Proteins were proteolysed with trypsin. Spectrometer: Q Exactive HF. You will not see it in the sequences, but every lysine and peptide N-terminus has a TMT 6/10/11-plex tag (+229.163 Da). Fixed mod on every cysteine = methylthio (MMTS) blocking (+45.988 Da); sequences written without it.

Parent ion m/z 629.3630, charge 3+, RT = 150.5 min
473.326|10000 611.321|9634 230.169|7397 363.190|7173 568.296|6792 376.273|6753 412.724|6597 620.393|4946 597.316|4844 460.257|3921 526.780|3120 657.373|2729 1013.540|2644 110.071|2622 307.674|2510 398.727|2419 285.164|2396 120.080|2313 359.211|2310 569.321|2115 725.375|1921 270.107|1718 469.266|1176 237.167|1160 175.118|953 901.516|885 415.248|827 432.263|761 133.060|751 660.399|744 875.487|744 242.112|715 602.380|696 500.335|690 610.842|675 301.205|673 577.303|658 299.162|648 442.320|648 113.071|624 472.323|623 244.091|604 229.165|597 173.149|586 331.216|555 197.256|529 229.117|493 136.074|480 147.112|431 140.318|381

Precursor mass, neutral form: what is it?
With 1.00728 as the proton mass, (m/z − 1.00728) × 3 = 1885.067 Da.

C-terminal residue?
K = lysine.

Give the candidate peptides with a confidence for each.
ETHQVLDTLFPK
Conf.: very high, 99%
Close rivals: n/a

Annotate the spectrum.
y2 at 473.326 | cleaved tag at 230.169 | b4++ at 363.190 | b8-H2O++ at 568.296 | y1 at 376.273 | b5++ at 412.724 | y3 at 620.393 | b3 at 597.316 | b2 at 460.257 | b7++ at 526.780 | Imm-H at 110.071 | Imm-F at 120.080 | b1 at 359.211 | a3 at 569.321 | b4 at 725.375 | b6++ at 469.266 | y2++ at 237.167 | a2 at 432.263 | y3-H2O at 602.380 | b8++ at 577.303 | b3++ at 299.162 | a1 at 331.216 | LD internal at 229.117

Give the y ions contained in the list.
y1, y2 and y3.

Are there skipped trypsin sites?
None present.

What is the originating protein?
RUS family member 1 (Rusf1, Q91W34, Mus musculus), residues 420 to 431; it is shared, with other genes numbering 1.

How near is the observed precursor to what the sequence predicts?
Theoretical m/z = 629.3644, thus error = -2.3 ppm.